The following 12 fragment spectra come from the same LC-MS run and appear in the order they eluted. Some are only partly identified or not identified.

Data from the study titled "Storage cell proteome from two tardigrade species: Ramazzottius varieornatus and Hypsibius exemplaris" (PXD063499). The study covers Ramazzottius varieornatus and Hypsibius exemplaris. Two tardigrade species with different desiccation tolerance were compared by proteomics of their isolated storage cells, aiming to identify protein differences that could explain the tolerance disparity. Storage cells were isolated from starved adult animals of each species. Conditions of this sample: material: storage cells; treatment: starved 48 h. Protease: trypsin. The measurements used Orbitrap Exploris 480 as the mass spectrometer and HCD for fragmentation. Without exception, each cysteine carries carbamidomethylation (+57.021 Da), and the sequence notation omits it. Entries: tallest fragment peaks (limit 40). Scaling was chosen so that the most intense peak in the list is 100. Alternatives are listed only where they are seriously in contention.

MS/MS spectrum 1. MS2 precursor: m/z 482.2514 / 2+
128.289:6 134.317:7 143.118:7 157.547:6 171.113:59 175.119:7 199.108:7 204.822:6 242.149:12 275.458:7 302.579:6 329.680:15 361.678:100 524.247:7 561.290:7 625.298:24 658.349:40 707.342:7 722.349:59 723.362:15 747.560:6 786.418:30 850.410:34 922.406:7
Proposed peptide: LGAPTM(+15.99)TTR
P(correct): 95%
Annotation:
a2 143.118
b2 171.113
y1 175.119
int. PT 199.108
b3 242.149
y6-CH4SO 2+ 329.680
y6 2+ 361.678
y4 524.247
y5 625.298
y6-CH4SO 658.349
y6 722.349
y8 850.410

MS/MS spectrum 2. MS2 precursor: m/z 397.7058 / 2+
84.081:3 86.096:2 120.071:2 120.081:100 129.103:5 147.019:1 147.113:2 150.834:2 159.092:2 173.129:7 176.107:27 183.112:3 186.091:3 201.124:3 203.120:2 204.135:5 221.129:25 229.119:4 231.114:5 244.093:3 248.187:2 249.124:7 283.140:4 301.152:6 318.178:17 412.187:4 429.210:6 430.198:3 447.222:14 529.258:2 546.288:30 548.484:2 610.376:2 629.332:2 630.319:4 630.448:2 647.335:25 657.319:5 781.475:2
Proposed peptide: FTVENGK
P(correct): 98%
Annotation:
imm(K-NH3) 84.081
imm(F) 120.081
y1-H2O 129.103
y1 147.113
int. TV-CO 173.129
int. TV-H2O 183.112
int. TV 201.124
y2 204.135
a2 221.129
int. VE 229.119
b2-H2O 231.114
int. EN 244.093
b2 249.124
y3-NH3 301.152
y3 318.178
y4-H2O 429.210
y4-NH3 430.198
y4 447.222
y5-NH3 529.258
y5 546.288
y6-H2O 629.332
y6-NH3 630.319
y6 647.335

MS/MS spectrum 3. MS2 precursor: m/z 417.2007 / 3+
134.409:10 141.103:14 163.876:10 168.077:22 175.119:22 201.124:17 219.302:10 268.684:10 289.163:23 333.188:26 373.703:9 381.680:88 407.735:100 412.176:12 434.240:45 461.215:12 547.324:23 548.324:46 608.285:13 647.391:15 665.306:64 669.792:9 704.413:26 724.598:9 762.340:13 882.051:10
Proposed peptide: no peptide assigned

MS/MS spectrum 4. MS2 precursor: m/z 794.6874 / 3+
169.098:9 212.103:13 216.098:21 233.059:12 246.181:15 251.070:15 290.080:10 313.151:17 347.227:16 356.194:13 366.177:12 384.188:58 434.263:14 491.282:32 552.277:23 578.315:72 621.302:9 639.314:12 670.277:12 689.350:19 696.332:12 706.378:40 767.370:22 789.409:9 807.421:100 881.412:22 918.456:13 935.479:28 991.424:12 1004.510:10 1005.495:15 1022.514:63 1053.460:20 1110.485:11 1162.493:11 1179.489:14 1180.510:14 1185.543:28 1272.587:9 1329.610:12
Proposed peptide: unidentified

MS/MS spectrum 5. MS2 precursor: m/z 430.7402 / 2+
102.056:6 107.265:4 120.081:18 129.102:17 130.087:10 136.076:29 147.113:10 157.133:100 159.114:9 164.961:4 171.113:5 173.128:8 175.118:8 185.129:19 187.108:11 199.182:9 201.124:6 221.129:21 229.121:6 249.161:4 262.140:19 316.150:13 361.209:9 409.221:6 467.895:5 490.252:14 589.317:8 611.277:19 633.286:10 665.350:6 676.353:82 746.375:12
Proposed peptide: ALSVEVDK
P(correct): 98%
Annotation:
imm(E) 102.056
y1-H2O 129.102
y1-NH3 130.087
y1 147.113
a2 157.133
int. SV-CO 159.114
int. LS-CO 173.128
b2 185.129
int. SV 187.108
int. LS 201.124
int. VE 229.121
y2 262.140
int. SVE 316.150
y3 361.209
y4 490.252
y5 589.317
y6 676.353

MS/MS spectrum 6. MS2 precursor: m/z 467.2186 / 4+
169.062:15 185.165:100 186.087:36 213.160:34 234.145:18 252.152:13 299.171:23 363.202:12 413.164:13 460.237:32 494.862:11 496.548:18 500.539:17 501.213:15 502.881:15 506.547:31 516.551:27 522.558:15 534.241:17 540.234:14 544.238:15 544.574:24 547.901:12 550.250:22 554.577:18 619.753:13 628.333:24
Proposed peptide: not identified

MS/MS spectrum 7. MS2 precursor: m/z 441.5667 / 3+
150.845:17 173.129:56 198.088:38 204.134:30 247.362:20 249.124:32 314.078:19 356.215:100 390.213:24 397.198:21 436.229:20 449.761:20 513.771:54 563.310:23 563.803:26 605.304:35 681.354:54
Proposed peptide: none found

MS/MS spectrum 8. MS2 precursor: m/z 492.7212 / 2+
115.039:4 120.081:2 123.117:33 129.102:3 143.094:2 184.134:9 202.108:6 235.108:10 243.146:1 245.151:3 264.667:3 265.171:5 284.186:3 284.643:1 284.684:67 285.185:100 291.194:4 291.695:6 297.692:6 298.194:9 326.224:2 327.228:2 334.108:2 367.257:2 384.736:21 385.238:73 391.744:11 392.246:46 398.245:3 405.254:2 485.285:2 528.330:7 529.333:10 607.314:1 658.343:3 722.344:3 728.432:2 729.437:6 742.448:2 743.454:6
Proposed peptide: DFDM(+15.99)ALEK
P(correct): 45%
Annotation:
imm(F) 120.081
y1-H2O 129.102
a2 235.108
y5 607.314
y6-CH4SO 658.343
y6 722.344

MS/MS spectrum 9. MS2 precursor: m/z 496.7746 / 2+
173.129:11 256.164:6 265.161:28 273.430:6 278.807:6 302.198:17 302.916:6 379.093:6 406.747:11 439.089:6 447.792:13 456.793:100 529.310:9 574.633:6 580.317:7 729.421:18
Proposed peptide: unassigned

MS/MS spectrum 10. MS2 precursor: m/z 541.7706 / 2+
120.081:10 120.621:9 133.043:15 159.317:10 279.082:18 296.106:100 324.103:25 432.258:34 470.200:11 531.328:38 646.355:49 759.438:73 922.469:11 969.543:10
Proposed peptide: CYLDVGLSR
P(correct): 90%
Annotation:
a1 133.043
a2 296.106
b2 324.103
y4 432.258
y5 531.328
y6 646.355
y7 759.438

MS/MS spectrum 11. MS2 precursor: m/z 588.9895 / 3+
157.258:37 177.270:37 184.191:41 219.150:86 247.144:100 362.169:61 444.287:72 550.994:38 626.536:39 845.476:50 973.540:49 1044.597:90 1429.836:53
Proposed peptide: VFVDFIAQSDAKPTVK
P(correct): 90%
Annotation:
a2 219.150
b2 247.144
int. FVD 362.169
y4 444.287
y8 845.476
y9 973.540

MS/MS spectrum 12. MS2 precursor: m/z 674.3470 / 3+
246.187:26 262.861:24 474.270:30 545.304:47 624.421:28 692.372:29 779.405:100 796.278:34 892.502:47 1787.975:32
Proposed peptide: SPITSEVAAGSEISFAGLER
P(correct): 90%
Annotation:
y4 474.270
y5 545.304
y6 692.372
y7 779.405